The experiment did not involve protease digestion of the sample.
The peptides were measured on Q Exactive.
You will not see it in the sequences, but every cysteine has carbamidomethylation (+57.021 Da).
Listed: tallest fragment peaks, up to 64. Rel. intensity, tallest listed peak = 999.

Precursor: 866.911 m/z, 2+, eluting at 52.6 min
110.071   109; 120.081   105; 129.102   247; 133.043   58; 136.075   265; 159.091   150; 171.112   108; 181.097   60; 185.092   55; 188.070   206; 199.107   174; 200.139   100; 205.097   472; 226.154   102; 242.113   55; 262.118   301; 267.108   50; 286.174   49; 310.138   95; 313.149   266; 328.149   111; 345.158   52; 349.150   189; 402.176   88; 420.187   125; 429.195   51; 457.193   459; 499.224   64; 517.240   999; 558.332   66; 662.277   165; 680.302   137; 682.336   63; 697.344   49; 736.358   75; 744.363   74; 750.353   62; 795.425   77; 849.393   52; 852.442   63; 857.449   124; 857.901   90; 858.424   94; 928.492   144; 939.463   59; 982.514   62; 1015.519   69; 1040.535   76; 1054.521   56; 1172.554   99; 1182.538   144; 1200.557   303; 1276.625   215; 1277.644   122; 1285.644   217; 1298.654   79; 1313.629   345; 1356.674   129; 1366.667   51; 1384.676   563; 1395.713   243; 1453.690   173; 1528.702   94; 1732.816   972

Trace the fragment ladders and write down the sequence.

The 2+ precursor at m/z 866.911 corresponds to a neutral mass of 1731.807 Da.

The y series goes from the C-terminus, and its starting value is water plus a proton (19.018):
y1 205.097: +186.079 = W
y2 262.118: +57.021 = G
y3 349.150: +87.032 = S
y4 420.187: +71.037 = A
y 1276.625: +856.438 = an unresolved gap
The last y ion falls 456.19 short of MH+, which corresponds to an unresolved gap

b-ion ladder, read starting at the N-terminus, from a single proton (1.007):
b2 199.107: +198.100 = possibly P + T (order not shown)
b3 328.149: +129.042 = E
b4 457.193: +129.044 = E
b6 682.336: +225.143 = possibly K + P (order not shown)
b7 795.425: +113.089 = L/I
b8 852.442: +57.017 = G
b9 939.463: +87.021 = S
b11 1200.557: +261.094 = possibly C(+57.02) + T, or F + N, or M(+15.99) + N (order not shown)
b12 1313.629: +113.072 = L/I
b13 1384.676: +71.047 = A
From: last b ion; to: whole peptide (MH+ - H2O); difference: 330.13 = an unresolved gap

Reading, N- to C-terminus: <198.100>EE<225.143>LGS<261.094>LASGW (unresolved stretches are given as masses). L is written for L/I.

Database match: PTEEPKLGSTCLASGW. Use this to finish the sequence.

198.100 Da is PT, whose residues add up to 198.100.
225.143 Da is PK, whose residues add up to 225.148.
261.094 Da is TC(cam), whose residues add up to 261.078.
Its calculated mass is 1731.814 Da, and the precursor gives 1731.807.

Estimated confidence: 99%
Labelled peaks: 133.043 imm. C(cam), 159.091 imm. W, 171.112 a2, 181.097 b2-H2O, 199.107 b2, 205.097 y1, 226.154 internal PK, 262.118 y2, 310.138 b3-H2O, 328.149 b3, 345.158 internal CLA, 349.150 y3, 402.176 y4-H2O, 420.187 y4, 429.195 a4, 457.193 b4, 682.336 b6, 736.358 b14++, 795.425 b7, 852.442 b8, 857.901 precursor-H2O++, 939.463 b9, 1040.535 b10, 1172.554 a11, 1182.538 b11-H2O, 1200.557 b11, 1276.625 y12, 1285.644 a12, 1313.629 b12, 1356.674 a13, 1366.667 b13-H2O, 1384.676 b13, 1453.690 b14-H2O, 1732.816 precursor